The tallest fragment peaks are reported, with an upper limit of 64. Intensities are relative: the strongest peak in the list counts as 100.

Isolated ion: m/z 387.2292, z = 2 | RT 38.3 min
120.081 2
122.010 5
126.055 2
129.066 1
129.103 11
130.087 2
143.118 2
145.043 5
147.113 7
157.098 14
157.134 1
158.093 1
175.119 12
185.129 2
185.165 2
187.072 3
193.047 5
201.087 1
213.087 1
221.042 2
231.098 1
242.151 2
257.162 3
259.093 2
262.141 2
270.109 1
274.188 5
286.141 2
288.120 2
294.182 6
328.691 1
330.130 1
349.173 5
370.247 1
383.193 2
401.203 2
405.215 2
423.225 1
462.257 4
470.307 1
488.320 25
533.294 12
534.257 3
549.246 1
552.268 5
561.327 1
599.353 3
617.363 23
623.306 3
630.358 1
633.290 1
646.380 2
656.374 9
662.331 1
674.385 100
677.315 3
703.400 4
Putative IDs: {"VGETLVR": "very high"}
Calculated mass: 772.4443 Da
Explained intensity: 68%
Backbone bonds with an ion: 5 of 6
Measured neutral mass: 772.444 Da
Peak identities:
129.103	a2
157.098	b2
158.093	y1-NH3
175.119	y1
187.072	int. GE
213.087	int. ET-H2O
231.098	int. ET
257.162	y2-NH3
270.109	int. GET-H2O
274.188	y2
286.141	b3
288.120	int. GET
328.691	y6-H2O 2+
370.247	y3-NH3
401.203	int. GETL
470.307	y4-H2O
488.320	y4
599.353	y5-H2O
617.363	y5
656.374	y6-H2O
674.385	y6

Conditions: The sample originates from Arabidopsis thaliana. Cleavage enzyme: trypsin. Fragmentation: HCD; instrument: Orbitrap Exploris 480.